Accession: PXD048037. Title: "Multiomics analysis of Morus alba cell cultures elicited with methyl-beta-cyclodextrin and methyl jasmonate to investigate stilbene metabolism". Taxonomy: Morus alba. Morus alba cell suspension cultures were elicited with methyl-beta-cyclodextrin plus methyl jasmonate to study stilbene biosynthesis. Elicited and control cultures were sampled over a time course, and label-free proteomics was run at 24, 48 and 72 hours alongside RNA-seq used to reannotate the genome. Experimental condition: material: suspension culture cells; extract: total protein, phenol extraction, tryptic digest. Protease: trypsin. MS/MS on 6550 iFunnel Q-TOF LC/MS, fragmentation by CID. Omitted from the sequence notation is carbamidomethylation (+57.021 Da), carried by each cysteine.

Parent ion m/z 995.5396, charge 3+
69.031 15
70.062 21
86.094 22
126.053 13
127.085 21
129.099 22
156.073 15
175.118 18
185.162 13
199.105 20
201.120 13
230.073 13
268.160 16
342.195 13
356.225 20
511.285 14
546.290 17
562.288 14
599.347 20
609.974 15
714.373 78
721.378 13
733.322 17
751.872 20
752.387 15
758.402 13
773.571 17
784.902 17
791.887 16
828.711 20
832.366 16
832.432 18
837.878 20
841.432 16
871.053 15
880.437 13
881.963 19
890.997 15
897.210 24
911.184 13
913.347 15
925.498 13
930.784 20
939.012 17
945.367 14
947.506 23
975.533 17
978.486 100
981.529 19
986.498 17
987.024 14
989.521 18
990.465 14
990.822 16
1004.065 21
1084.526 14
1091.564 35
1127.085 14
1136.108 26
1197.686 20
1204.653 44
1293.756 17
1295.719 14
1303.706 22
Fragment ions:
mz,ion
752.387,y7
978.486,y9
1091.564,y10
546.290,y10++
1204.653,y11
1303.706,y12
1136.108,y21++
714.373,b7
981.529,b10
841.432,b16++
947.506,b18++
1004.065,b19++
356.225,y3-H2O
758.402,y14-H2O++
1127.085,y21-H2O++
832.432,b16-H2O++
881.963,b17-H2O++
939.012,b18-NH3++
989.521,prec-H2O+++
201.120,int TV
70.062,imm P
86.094,imm L/I
Peptide: DKSGNVLPVALK(carb)EGETVLLPEYGGTQVK (confidence 0.35) / another sequence or form (confidence 0.65)